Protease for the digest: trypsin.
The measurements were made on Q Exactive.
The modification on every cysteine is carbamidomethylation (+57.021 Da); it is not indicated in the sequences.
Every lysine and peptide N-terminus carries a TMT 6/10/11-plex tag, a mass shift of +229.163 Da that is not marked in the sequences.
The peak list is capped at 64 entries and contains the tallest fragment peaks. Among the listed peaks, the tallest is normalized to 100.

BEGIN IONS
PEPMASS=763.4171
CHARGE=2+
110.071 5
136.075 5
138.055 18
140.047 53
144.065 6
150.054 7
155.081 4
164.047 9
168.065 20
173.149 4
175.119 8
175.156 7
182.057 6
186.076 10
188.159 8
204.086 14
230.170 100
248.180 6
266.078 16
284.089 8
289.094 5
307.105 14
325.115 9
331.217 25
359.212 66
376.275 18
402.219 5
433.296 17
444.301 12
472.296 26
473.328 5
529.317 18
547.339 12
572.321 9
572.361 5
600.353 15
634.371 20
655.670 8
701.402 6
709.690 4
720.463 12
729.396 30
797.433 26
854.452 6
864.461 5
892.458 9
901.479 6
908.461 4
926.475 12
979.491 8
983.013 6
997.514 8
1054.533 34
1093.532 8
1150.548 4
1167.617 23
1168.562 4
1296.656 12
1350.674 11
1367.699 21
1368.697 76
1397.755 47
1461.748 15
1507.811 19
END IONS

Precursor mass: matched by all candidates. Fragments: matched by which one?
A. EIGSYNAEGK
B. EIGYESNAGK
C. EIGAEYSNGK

C; EIGAEYSNGK.

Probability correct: 99%
Fragment annotation:
136.075	immonium Y
230.170	cleaved tag
331.217	a(1)
359.212	b(1)
376.275	y(1)
433.296	y(2)
444.301	a(2)
472.296	b(2)
529.317	b(3)
547.339	y(3)
572.361	a(4)
600.353	b(4)
634.371	y(4)
701.402	a(5)
729.396	b(5)
797.433	y(5)
864.461	a(6)
892.458	b(6)
908.461	y(6)-H2O
926.475	y(6)
979.491	b(7)
997.514	y(7)
1054.533	y(8)
1093.532	b(8)
1150.548	b(9)
1167.617	y(9)